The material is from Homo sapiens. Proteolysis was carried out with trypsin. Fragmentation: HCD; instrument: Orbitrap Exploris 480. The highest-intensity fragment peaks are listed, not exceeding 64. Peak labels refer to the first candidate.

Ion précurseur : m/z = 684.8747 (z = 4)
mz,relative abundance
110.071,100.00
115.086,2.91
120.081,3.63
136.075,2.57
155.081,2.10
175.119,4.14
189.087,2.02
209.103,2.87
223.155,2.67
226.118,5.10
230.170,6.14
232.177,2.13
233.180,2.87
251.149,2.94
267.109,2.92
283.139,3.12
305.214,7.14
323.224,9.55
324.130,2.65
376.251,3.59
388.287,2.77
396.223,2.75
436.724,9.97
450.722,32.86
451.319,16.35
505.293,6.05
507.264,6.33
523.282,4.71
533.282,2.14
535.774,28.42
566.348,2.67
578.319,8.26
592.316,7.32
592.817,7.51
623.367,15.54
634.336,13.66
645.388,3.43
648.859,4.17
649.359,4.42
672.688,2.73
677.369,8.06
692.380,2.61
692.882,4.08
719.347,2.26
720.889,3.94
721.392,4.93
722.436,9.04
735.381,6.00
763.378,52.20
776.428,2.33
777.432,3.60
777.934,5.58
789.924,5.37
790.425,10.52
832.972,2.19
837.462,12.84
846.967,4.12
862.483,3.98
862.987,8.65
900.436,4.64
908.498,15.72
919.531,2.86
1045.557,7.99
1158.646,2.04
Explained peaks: 451.319 = y1 | 566.348 = y2 | 623.367 = y3 | 722.436 = y4 | 837.462 = y5 | 908.498 = y6 | 1045.557 = y7 | 523.282 = y7 2+ | 1158.646 = y8 | 692.380 = y10 2+ | 720.889 = y11 2+ | 777.432 = y12 2+ | 862.483 = y14 2+ | 376.251 = b1 | 505.293 = b2 | 634.336 = b3 | 763.378 = b4 | 900.436 = b5 | 450.722 = b5 2+ | 507.264 = b6 2+ | 535.774 = b7 2+ | 592.316 = b8 2+ | 648.859 = b9 2+ | 677.369 = b10 2+ | 789.924 = b12 2+ | 735.381 = a4 | 155.081 = int(GP) | 209.103 = int(HA) | 223.155 = int(HL-CO) | 226.118 = int(PQ) | 251.149 = int(HL) | 267.109 = int(EH) | 283.139 = int(GPQ) | 324.130 = int(HAD) | 396.223 = int(LGPQ) | 110.071 = immonium H | 305.214 = cleaved tag | 592.817 = b8 2+ iso1 | 649.359 = b9 2+ iso1 | 692.882 = y10 2+ iso1 | 721.392 = y11 2+ iso1 | 777.934 = y12 2+ iso1
Proposed peptide: (tmtpro)-AEEEHLGILGPQLHADVGDK(tmtpro), 99%
Formula: C108[13C]14H196N28[15N]4O38; Share of listed intensity explained: 82%; Cleavages seen: 18 of 19; Species: Homo sapiens; Observed mass: 2735.470 Da